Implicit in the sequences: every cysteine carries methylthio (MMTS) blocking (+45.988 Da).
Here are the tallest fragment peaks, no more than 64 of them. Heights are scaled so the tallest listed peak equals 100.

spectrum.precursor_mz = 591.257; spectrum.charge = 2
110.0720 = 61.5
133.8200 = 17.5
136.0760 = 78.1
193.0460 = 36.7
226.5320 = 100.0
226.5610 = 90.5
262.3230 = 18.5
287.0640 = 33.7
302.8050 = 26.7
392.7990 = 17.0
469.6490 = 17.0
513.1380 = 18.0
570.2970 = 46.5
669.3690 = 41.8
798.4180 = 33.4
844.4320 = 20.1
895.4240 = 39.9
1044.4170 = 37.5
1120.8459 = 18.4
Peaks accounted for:
570.30: y5
669.37: y6 +V
798.42: y7 +E
513.14: b4
193.05: a2
110.07: imm. H
136.08: imm. Y
Match: CAYEVSQAHK
Certainty: probable
Other possibilities: n/a
Modified residues: only the fixed ones; Elemental formula: C49H76N14O16S2; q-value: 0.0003; Source protein: Syntaxin-binding protein 3 (STXBP3, O00186); Location: 546-555; Taxon: Homo sapiens; Residues the ladder does not order: C1-Y3, S6-K10

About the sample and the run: The sample comes from Homo sapiens. Conditions of this sample: strain: HEK293T; material: whole-cell lysate; extract: none (whole-cell digest); pool: Control-PEROXO and HA-PEROXO cells combined, high pH fractionated. Digestion protease: trypsin. MS used: Q Exactive HF-X.